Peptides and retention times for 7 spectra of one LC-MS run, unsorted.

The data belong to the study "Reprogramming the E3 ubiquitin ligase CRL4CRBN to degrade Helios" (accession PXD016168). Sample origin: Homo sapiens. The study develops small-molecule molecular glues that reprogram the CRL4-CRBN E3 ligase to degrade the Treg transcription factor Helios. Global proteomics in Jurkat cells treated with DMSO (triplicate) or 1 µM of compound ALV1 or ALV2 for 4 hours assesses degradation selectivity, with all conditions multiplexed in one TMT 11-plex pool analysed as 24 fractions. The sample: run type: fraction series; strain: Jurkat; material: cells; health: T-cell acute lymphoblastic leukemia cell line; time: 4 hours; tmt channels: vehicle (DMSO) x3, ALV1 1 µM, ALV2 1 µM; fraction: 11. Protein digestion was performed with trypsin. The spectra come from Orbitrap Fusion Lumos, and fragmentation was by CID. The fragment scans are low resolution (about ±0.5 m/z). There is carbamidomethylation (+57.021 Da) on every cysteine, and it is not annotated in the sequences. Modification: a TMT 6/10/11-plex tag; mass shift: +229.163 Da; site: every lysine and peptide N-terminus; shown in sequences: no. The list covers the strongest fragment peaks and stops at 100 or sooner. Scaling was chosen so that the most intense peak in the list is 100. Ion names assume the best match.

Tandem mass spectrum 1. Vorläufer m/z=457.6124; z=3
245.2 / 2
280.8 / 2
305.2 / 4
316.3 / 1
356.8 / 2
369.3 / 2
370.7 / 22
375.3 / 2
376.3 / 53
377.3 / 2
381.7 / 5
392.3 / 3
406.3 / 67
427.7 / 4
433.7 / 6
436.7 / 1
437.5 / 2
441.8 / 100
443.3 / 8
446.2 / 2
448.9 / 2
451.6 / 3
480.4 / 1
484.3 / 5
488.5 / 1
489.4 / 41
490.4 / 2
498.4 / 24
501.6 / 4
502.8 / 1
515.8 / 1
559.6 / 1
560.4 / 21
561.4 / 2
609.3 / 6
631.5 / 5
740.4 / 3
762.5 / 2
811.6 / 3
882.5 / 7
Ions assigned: 376.3 = y1 +K, 489.4 = y2 +L, 245.2 = y2^2+, 560.4 = y3 +A, 631.5 = y4 +A, 762.5 = y5 +M, 381.7 = y5^2+, 480.4 = b2 +HI, 609.3 = b3 +E, 305.2 = b3^2+, 740.4 = b4 +M, 370.7 = b4^2+, 811.6 = b5 +A, 406.3 = b5^2+, 882.5 = b6 +A, 441.8 = b6^2+, 498.4 = b7^2+ +L, 377.3 = y1 isotope, 490.4 = y2 isotope, 561.4 = y3 isotope
Proposed sequence: HIEMAALK (near certain, 99%)
Eluted at 57.8 min

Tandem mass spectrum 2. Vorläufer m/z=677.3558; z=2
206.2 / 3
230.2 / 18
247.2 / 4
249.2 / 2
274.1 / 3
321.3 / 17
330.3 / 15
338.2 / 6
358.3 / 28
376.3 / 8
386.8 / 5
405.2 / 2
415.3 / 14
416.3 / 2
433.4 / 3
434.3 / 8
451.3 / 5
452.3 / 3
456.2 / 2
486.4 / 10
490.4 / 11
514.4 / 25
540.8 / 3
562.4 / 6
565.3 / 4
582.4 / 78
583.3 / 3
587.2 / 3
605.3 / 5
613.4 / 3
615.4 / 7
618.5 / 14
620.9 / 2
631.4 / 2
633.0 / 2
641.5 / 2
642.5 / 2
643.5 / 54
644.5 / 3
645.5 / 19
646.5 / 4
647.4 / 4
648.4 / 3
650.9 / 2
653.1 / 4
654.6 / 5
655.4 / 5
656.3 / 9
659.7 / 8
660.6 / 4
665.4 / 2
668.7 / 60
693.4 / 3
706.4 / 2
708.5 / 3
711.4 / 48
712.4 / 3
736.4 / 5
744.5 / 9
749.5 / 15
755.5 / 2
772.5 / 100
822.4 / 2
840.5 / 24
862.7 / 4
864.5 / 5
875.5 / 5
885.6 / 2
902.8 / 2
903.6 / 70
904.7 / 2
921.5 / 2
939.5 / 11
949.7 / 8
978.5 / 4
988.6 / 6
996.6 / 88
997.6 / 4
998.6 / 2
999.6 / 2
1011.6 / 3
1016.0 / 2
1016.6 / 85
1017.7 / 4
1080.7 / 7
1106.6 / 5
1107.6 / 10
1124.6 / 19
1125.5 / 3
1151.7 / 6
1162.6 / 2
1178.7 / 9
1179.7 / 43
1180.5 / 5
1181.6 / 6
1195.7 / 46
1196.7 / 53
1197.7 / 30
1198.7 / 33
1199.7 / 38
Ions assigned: 338.2 = y2 +YR, 451.3 = y3 +L, 582.4 = y4 +M, 711.4 = y5 +E, 840.5 = y6 +E, 939.5 = y7 +V, 996.6 = y8 +G, 358.3 = b1 +Q, 415.3 = b2 +G, 514.4 = b3 +V, 643.5 = b4 +E, 772.5 = b5 +E, 903.6 = b6 +M, 1016.6 = b7 +L, 1179.7 = b8 +Y, 321.3 = y2-17, 433.4 = y3-18, 434.3 = y3-17, 693.4 = y5-18, 822.4 = y6-18, 921.5 = y7-18, 978.5 = y8-18, 755.5 = b5-17, 885.6 = b6-18, 999.6 = b7-17, 1162.6 = b8-17, 330.3 = a1, 486.4 = a3, 615.4 = a4, 744.5 = a5, 875.5 = a6, 1151.7 = a8, 668.7 = parent-18^2+, 416.3 = b2 isotope, 583.3 = y4 isotope, 644.5 = b4 isotope, 712.4 = y5 isotope, 904.7 = b6 isotope, 997.6 = y8 isotope, 1017.7 = b7 isotope, 1180.5 = b8 isotope
Proposed sequence: QGVEEMLYR (near certain, 99%)
Eluted at 65.2 min

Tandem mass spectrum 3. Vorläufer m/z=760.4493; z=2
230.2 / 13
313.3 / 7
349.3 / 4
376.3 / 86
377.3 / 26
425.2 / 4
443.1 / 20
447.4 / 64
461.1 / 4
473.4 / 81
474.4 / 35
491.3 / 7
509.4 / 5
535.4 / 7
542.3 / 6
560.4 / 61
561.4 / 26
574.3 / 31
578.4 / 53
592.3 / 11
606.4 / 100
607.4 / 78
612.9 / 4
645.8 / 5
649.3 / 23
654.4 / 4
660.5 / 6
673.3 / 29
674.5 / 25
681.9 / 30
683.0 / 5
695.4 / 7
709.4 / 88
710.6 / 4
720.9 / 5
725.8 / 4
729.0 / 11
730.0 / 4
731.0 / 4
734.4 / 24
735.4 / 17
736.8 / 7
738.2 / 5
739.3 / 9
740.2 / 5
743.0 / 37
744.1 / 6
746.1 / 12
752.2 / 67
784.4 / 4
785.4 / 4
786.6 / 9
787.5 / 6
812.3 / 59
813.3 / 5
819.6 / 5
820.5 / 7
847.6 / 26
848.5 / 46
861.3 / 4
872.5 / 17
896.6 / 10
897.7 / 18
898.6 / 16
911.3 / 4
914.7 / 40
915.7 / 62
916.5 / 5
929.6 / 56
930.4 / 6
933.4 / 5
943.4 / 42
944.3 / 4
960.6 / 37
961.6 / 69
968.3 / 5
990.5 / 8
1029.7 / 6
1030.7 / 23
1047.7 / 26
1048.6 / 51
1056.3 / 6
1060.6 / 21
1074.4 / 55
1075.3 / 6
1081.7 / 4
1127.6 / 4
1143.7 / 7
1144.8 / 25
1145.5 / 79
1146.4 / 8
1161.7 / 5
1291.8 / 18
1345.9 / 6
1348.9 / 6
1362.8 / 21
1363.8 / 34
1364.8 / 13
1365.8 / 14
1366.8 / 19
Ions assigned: 376.3 = y1 +K, 473.4 = y2 +P, 560.4 = y3 +S, 673.3 = y4 +I, 786.6 = y5 +L, 914.7 = y6 +Q, 1143.7 = y8 +ND, 377.3 = b1 +F, 491.3 = b2 +N, 606.4 = b3 +D, 734.4 = b4 +Q, 847.6 = b5 +L, 960.6 = b6 +I, 1047.7 = b7 +S, 542.3 = y3-18, 896.6 = y6-18, 1030.7 = b7-17, 1127.6 = b8-17, 349.3 = a1, 578.4 = a3, 819.6 = a5, 474.4 = y2 isotope, 561.4 = y3 isotope
Proposed sequence: FNDQLISPK (near certain, 99%)
Eluted at 97.2 min

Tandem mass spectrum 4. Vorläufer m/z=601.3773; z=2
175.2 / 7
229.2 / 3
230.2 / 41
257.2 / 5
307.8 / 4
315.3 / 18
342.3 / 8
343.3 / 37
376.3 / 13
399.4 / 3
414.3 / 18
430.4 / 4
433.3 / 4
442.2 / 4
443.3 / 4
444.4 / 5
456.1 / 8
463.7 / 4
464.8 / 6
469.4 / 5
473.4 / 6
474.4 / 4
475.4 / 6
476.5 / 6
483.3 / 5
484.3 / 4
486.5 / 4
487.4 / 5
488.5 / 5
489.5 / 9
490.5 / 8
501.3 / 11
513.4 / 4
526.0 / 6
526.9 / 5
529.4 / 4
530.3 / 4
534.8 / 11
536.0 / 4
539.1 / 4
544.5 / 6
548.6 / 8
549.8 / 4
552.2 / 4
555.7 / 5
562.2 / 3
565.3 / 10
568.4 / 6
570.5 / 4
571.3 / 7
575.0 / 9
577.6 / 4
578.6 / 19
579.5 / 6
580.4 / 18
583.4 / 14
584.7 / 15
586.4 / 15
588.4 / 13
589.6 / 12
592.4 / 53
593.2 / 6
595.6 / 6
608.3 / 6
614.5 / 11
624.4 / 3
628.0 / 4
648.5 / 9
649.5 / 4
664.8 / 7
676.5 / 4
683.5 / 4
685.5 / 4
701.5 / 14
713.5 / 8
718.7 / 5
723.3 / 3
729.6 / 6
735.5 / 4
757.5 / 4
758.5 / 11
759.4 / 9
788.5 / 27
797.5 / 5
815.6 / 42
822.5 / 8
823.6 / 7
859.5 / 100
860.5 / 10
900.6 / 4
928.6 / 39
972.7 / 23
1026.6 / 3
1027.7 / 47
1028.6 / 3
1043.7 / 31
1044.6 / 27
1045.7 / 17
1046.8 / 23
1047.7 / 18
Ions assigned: 175.2 = y1 +R, 588.4 = y5, 788.5 = y7 +SL, 859.5 = y8 +A, 343.3 = b1 +I, 414.3 = b2 +A, 614.5 = b4 +SL, 815.6 = b6 +SN, 928.6 = b7 +I, 1027.7 = b8 +V, 570.5 = y5-18, 571.3 = y5-17, 797.5 = b6-18, 315.3 = a1, 473.4 = a3, 586.4 = a4, 900.6 = a7, 501.3 = b3 or y4, 701.5 = y6 or b5, 592.4 = parent-18^2+, 860.5 = y8 isotope, 1028.6 = b8 isotope
Proposed sequence: IASLSNIVR (near certain, 99%)
Eluted at 104.6 min

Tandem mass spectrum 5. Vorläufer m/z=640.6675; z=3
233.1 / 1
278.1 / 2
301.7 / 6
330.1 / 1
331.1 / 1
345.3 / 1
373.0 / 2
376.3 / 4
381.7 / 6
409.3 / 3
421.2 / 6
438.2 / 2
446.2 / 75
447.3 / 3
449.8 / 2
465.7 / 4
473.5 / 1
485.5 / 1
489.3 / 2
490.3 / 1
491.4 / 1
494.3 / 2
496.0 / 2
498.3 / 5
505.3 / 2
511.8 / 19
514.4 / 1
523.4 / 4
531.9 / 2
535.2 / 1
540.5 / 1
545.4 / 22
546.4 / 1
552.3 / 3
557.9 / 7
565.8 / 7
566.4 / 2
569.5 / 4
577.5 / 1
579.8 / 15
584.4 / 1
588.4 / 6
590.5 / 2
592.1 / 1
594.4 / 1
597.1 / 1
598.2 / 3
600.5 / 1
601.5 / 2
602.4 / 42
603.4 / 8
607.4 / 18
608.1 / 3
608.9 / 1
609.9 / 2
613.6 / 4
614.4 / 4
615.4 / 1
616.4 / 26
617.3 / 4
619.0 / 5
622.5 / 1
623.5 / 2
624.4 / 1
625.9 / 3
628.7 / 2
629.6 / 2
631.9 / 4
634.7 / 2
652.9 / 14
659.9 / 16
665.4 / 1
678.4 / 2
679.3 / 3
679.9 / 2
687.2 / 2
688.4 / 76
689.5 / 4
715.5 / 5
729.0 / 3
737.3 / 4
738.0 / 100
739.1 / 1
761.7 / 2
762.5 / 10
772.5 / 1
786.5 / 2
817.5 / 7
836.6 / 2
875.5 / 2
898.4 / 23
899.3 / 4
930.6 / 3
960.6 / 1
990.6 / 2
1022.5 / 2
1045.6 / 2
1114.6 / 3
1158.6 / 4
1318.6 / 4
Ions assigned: 446.2 = y4, 545.4 = y5 +V, 616.4 = y6 +A, 715.5 = y7 +V, 875.5 = y8 +C, 552.3 = y10^2+ +LD, 817.5 = b5, 930.6 = b6 +L, 1045.6 = b7 +D, 523.4 = b7^2+, 652.9 = b9^2+ +CV, 688.4 = b10^2+ +A, 738.0 = b11^2+ +V, 786.5 = b12^2+ +P, 607.4 = y11-18^2+, 729.0 = b11-18^2+, 447.3 = y4 isotope, 546.4 = y5 isotope, 617.3 = y6 isotope
Proposed sequence: MQSLQLDCVAVPSSR (very likely, 95%)
Eluted at 108.9 min

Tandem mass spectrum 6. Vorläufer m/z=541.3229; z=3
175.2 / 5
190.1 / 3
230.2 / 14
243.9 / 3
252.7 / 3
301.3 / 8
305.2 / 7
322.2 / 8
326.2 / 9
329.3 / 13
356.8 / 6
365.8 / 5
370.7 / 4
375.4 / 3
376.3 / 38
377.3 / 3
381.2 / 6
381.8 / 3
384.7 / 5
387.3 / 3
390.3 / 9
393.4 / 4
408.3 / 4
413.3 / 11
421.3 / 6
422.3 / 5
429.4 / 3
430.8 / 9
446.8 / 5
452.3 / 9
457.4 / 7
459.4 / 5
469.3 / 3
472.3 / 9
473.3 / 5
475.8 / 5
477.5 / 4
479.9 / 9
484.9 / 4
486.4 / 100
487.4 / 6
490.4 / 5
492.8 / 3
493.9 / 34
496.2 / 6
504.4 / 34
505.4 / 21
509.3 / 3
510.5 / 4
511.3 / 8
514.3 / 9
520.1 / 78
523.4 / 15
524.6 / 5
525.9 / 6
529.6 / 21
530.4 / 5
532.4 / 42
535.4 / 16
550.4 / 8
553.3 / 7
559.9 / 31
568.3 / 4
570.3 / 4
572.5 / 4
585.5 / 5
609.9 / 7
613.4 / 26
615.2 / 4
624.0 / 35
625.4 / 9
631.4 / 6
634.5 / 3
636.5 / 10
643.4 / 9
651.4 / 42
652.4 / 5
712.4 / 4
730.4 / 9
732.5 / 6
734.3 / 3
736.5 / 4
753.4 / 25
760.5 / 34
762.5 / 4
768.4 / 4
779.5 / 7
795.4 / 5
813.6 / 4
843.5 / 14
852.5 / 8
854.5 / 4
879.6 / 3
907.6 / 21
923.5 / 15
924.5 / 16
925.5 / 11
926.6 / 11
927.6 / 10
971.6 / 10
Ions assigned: 376.3 = y1 +K, 504.4 = y2 +Q, 651.4 = y3 +F, 326.2 = y3^2+, 779.5 = y4 +Q, 390.3 = y4^2+, 446.8 = y5^2+ +L, 643.4 = b3 +HYL, 322.2 = b3^2+, 730.4 = b4 +S, 843.5 = b5 +L, 971.6 = b6 +Q, 559.9 = b7^2+ +F, 624.0 = b8^2+ +Q, 625.4 = b3-18, 413.3 = b5-18^2+, 486.4 = b6^2+ or y2-18, 535.4 = parent-18^3+, 377.3 = y1 isotope, 652.4 = y3 isotope
Proposed sequence: HYLSLQFQK (near certain, 99%)
Eluted at 86.0 min

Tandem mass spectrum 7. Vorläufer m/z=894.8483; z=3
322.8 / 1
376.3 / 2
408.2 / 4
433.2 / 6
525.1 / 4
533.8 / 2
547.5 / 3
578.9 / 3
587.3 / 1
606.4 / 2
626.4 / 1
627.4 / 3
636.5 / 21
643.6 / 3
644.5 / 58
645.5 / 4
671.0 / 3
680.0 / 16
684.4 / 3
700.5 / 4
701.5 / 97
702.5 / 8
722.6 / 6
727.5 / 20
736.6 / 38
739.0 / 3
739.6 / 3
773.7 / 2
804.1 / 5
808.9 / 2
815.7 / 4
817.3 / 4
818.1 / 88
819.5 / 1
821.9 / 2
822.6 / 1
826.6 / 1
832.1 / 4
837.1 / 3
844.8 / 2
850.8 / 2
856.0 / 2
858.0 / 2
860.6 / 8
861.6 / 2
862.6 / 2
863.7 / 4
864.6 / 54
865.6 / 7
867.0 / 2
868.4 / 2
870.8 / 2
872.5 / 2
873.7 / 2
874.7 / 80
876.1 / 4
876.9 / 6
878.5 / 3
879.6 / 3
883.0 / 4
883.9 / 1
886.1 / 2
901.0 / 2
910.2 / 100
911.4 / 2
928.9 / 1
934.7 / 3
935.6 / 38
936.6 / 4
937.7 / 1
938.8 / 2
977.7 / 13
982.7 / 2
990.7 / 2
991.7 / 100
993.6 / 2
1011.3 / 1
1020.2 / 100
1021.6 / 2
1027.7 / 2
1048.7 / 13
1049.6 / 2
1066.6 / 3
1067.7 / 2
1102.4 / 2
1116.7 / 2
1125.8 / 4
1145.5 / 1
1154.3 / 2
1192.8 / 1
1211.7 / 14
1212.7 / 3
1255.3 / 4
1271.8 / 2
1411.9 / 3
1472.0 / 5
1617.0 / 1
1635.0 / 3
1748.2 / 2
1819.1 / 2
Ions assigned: 376.3 = y1 +K, 547.5 = y3 +NG, 644.5 = y4 +P, 701.5 = y5 +G, 864.6 = y6 +Y, 935.6 = y7 +A, 1048.7 = y8 +I, 525.1 = y8^2+, 1211.7 = y9 +Y, 606.4 = y9^2+, 1411.9 = y11 +SI, 934.7 = y15^2+, 700.5 = b2 +KL, 815.7 = b3 +D, 1027.7 = b5 +IV, 578.9 = b6^2+ +E, 1271.8 = b7 +D, 636.5 = b7^2+, 680.0 = b8^2+ +S, 1472.0 = b9 +I, 736.6 = b9^2+, 1635.0 = b10 +Y, 818.1 = b10^2+, 1748.2 = b11 +I, 874.7 = b11^2+, 910.2 = b12^2+ +A, 991.7 = b13^2+ +Y, 1020.2 = b14^2+ +G, 1125.8 = b16^2+ +PN, 684.4 = y5-17, 727.5 = b9-18^2+, 645.5 = y4 isotope, 702.5 = y5 isotope, 936.6 = y7 isotope, 1049.6 = y8 isotope, 1212.7 = y9 isotope
Proposed sequence: KLDIVEDSIYIAYGPNGK (near certain, 99%)
Eluted at 184.6 min